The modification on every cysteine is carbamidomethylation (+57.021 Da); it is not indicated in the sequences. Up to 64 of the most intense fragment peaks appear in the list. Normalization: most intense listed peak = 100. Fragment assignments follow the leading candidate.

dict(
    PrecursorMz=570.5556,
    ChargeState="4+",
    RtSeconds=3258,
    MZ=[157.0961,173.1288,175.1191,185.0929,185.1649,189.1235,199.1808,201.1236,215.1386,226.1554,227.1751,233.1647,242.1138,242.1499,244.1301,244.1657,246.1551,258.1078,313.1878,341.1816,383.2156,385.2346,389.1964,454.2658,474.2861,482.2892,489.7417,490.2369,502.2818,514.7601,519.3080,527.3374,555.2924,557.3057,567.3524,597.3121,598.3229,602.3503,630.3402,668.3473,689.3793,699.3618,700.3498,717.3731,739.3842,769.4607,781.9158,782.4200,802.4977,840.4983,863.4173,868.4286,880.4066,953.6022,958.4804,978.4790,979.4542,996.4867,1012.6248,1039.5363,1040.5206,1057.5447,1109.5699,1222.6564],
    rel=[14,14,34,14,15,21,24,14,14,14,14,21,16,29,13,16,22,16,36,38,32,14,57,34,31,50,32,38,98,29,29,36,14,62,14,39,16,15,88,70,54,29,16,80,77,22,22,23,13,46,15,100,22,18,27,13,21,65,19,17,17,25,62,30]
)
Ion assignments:
y1: 175.1191
y2: 246.1551
y3: 383.2156
y4: 482.2892
y5: 597.3121
y6: 668.3473
y7: 739.3842
y8: 868.4286
y9: 996.4867
y10: 1109.5699
y10++: 555.2924
y11: 1222.6564
y15++: 781.9158
b3: 389.1964
b4: 502.2818
b5: 630.3402
b6: 717.3731
b9: 958.4804
b10: 1057.5447
y9-H2O: 978.4790
y9-NH3: 979.4542
y9-H2O++: 489.7417
y9-NH3++: 490.2369
b6-H2O: 699.3618
b6-NH3: 700.3498
b10-H2O: 1039.5363
b10-NH3: 1040.5206
a4: 474.2861
a6: 689.3793
internal GV: 157.0961
internal SP: 185.0929
internal IL-CO: 199.1808
internal IL: 227.1751
internal PSG: 242.1138
internal IQ: 242.1499
internal SGV: 244.1301
internal QE: 258.1078
internal PSGV: 341.1816
internal PSGVI: 454.2658
internal PSGVIL: 567.3524
y15++ isotope: 782.4200
Call: RTMIQSPSGVILQEAADVHAR - firm, 99%
Mods: none
Elemental formula: C96H163N31O31S
Error: +3.5 ppm
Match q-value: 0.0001
Order taken from the database: R1-M3, P7-G9

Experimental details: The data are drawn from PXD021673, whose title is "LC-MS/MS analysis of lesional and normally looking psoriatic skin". Organism of origin: Homo sapiens. Label-free proteomics of skin biopsies comparing lesional and normally looking (uninvolved) skin of plaque psoriasis patients with skin of healthy volunteers. Each patient gave a paired lesional and uninvolved biopsy; volunteers gave one biopsy each (5 per group). Differentially expressed proteins were examined for metabolic changes and estrogen-responsive proteins. Punch biopsies homogenised in liquid nitrogen, SDC lysis with TCEP/chloroacetamide, trypsin digestion, SDB-RPS StageTip cleanup; nano-LC on C18 column (55 min gradient), Q Exactive Plus DDA with HCD, label-free MaxQuant quantification. The sample: material: healthy skin; clinical group: healthy volunteer. Enzymatic digestion was performed using trypsin. Fragmented by HCD.